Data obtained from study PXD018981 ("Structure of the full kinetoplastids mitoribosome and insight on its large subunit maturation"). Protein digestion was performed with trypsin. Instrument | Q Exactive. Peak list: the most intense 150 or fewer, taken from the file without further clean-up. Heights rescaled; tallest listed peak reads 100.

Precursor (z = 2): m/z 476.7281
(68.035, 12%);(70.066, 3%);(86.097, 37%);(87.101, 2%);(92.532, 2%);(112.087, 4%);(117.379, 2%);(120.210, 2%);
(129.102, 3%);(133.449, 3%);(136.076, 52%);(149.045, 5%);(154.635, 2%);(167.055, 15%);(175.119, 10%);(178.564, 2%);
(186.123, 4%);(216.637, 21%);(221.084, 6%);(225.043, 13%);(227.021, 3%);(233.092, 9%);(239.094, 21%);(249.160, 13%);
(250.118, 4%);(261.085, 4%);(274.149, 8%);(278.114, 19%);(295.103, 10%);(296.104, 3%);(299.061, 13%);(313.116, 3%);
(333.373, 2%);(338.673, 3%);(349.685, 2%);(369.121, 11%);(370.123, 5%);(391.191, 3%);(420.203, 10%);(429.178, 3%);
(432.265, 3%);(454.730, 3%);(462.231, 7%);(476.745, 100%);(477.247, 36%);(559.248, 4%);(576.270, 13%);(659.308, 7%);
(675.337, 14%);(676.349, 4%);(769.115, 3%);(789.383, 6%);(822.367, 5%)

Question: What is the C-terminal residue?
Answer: Arginine, written R.

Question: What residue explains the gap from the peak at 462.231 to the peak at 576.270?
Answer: Measured gap 114.039 versus residue mass 114.043: a match to asparagine (N).

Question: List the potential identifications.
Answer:
* YNVNASER, probability 99%

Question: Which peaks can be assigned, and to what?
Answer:
  112.087 immonium R-17
  136.076 immonium Y
  175.119 y1
  250.118 a2
  261.085 b2-17
  278.114 b2
  391.191 y3
  462.231 y4
  559.248 y5-17
  576.270 y5
  675.337 y6
  789.383 y7

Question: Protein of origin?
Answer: Mitochondrial RNA binding protein 1 (C4B63_28g112, A0A2V2VBZ1, Trypanosoma cruzi), residues 625 to 632 (not unique: other genes encoding it, 3).

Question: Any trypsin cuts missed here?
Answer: Zero.

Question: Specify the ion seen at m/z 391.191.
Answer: The peak at m/z 391.191 is assigned to y3, which represents the last 3 residues (SER), charge 1+.